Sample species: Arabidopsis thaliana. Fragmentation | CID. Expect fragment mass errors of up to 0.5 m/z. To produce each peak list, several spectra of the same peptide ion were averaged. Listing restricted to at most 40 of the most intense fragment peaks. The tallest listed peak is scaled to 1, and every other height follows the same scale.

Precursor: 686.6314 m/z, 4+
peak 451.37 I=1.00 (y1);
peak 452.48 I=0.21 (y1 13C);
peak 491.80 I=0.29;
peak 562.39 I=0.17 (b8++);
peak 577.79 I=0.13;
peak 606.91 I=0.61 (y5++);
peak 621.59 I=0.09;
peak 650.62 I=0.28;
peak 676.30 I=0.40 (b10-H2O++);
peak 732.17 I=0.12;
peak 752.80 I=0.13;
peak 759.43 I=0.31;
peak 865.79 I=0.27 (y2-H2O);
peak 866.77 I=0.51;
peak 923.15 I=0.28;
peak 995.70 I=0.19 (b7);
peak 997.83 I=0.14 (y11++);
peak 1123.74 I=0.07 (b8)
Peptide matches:
  (+304.21)-AGIFGNMQNMYETVK(+304.21)K(+304.21) (good)
Chemical formula: C101[13C]21H199N30[15N]3O33S2 | Calculated monoisotopic mass: 2742.4965 Da | Share of listed intensity explained: 59% | Bond coverage: 5 of 15 | Source protein: Nucleoid-associated protein At2g24020, chloroplastic (STIC2, O82230)